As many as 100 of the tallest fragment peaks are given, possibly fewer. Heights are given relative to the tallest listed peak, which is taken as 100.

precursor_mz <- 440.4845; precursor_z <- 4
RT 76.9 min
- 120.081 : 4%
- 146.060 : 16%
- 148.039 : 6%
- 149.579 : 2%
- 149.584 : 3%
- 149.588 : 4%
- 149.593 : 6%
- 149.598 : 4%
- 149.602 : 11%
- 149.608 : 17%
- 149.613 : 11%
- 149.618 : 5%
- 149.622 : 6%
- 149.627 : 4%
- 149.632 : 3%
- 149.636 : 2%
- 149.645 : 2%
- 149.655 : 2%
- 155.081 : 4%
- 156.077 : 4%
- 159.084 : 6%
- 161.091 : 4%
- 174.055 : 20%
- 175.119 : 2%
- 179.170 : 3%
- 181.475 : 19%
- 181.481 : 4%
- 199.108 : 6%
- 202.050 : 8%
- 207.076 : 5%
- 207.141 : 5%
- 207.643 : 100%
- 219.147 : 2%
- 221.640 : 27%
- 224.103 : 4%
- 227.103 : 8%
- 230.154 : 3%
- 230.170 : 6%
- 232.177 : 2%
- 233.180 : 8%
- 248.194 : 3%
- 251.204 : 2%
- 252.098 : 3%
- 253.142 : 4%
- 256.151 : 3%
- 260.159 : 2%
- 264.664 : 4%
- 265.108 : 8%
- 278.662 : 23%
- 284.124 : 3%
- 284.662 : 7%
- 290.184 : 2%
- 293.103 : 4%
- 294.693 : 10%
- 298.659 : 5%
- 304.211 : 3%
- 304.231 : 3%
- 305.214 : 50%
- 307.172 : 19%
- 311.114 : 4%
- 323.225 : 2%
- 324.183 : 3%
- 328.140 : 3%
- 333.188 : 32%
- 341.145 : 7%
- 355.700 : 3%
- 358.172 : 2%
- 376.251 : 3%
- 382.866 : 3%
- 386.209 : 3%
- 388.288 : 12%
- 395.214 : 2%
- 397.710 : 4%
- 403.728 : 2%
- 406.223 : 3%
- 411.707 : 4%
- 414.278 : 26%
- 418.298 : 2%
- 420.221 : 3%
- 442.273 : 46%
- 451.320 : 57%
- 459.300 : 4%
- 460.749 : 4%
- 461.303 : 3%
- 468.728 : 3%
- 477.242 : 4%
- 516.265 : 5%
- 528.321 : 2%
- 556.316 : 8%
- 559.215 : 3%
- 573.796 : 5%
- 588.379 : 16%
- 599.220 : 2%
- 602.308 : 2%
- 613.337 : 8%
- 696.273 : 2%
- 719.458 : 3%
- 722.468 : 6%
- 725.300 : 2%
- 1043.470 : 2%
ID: [+304.2071]-HNGPENW[+31.9898]HK[+304.2071], 90%
Mods: a TMTpro tag on the N-terminus, dioxidation on W7 and a TMTpro tag on K9
Chemical formula: C65[13C]14H117N19[15N]4O22
Theoretical neutral mass: 1757.9095 Da
Explained intensity: 43%
Bond coverage: 8 of 8
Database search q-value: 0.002
Measured neutral mass: 1757.909 Da
Order not fixed by the main ion series: none
Assignments: b1++ at 221.640 | b2++ at 278.662 | internal GPE at 284.124 | y2++ at 294.693 | b3-NH3++ at 298.659 | intact tag at 305.214 | b3++ at 307.172 | internal PEN at 341.145 | b4++ at 355.700 | y6+++ at 382.866 | y3-NH3++ at 395.214 | y3++ at 403.728 | b5-NH3++ at 411.707 | a1 at 414.278 | b5++ at 420.221 | b1 at 442.273 | y1 at 451.320 | y4++ at 460.749 | b6-NH3++ at 468.728 | b6++ at 477.242 | y5-H2O++ at 516.265 | a2 at 528.321 | b2 at 556.316 | internal PENW[+31.9898] at 559.215 | y6++ at 573.796 | y2 at 588.379 | internal ENW[+31.9898]H at 599.220 | y7++ at 602.308 | b3 at 613.337 | internal PENW[+31.9898]H at 696.273

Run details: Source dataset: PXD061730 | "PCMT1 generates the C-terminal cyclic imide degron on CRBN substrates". Species in the dataset: Homo sapiens and Mus musculus. Digested with trypsin. Acquired on Orbitrap Eclipse with HCD.